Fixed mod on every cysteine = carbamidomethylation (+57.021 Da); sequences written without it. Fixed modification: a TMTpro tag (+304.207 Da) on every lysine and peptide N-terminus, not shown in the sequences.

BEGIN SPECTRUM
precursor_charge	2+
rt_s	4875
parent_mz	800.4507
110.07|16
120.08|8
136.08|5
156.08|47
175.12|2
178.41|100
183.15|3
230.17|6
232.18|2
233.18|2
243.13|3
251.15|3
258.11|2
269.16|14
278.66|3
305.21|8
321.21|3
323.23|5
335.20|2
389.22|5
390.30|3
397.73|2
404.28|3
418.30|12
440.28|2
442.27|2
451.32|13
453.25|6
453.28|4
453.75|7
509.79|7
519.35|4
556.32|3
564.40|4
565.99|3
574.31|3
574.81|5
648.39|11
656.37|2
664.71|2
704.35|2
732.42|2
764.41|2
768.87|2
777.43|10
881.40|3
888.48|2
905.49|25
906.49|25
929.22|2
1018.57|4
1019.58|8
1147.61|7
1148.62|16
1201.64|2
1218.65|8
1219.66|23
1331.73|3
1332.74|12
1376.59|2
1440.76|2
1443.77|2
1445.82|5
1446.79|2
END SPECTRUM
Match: LTEEQIEALLH (very high)
Modified residues: only the fixed ones; Formula: C65[13C]7H119N15[15N]2O23; Calculated mass: 1598.8840 Da; Mass error: +1.8 ppm; Share of listed intensity explained: 41%; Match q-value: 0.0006; Protein: DNA-directed RNA polymerase III subunit RPC9 (CRCP, O75575); Protein positions: 108-118; Species: Homo sapiens; Precursor neutral mass: 1598.887 Da; Cleavage: one end was not made by the enzyme
Fragment ions:
m/z 156.08: y1
m/z 906.49: b5 13C
m/z 905.49: b5
m/z 110.07: imm(H)
m/z 269.16: y2
m/z 418.30: b1
m/z 648.39: b3
m/z 777.43: b4
m/z 1218.65: b8
m/z 305.21: intact tag
m/z 1147.61: b7
m/z 1018.57: b6
m/z 453.28: y4
m/z 519.35: b2
m/z 1331.73: b9
m/z 390.30: a1
m/z 251.15: y2-H2O
m/z 1201.64: b8-NH3

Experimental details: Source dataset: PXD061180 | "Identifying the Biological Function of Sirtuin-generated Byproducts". Sample from Homo sapiens. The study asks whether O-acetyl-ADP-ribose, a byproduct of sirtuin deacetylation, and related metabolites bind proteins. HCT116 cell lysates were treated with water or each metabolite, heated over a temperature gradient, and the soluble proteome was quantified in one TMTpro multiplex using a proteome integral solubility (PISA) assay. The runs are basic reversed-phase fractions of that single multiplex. Cleaved with trypsin. The mass spectrometer used was Orbitrap Fusion Lumos, with HCD as the fragmentation method.